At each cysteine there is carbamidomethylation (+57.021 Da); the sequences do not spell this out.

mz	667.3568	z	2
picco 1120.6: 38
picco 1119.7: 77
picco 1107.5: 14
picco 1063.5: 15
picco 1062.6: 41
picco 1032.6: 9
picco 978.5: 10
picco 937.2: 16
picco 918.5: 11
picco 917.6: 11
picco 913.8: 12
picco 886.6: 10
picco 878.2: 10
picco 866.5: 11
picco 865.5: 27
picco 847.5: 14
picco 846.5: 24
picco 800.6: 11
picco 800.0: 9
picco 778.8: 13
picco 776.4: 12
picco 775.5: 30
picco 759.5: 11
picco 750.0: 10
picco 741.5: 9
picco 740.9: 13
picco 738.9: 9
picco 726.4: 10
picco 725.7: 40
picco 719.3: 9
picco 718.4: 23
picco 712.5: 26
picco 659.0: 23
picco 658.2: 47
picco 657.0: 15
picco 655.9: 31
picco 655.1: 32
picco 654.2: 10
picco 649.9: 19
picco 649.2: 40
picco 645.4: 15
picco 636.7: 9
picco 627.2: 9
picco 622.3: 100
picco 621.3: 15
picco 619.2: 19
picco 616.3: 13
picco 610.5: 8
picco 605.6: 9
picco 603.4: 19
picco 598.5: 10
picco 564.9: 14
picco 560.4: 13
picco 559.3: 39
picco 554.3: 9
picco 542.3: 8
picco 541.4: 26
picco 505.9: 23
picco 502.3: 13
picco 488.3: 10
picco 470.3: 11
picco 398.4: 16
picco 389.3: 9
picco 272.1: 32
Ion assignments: 389.3 y3 | 502.3 y4 | 775.5 y6 | 846.5 y7 | 917.6 y8 | 1032.6 y9 | 1119.7 y10 | 488.3 b5 | 559.3 b6 | 645.4 y5-NH3 | 470.3 b5-H2O | 541.4 b6-H2O | 658.2 p-H2O++ | 542.3 b6-H2O 13C | 560.4 b6 13C | 776.4 y6 13C | 847.5 y7 13C | 1120.6 y10 13C
Candidates:
- TISDAAICLLEK (99%)
Elemental formula: C57H100N14O20S | Theoretical neutral mass: 1332.6959 Da | Explained intensity: 32%

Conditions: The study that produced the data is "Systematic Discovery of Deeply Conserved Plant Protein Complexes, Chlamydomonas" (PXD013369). Species of origin: Chlamydomonas reinhardtii. Sample details: run type: fraction series; strain: UTEX 2337 (cell wall-less); material: whole cells; extract: nuclear extract (CelLytic PN kit); method: size exclusion fractionation (BioSep-SEC-s4000), Orbitrap Fusion; fraction: 27. Digest: trypsin. Fragment tolerance: 0.5 m/z.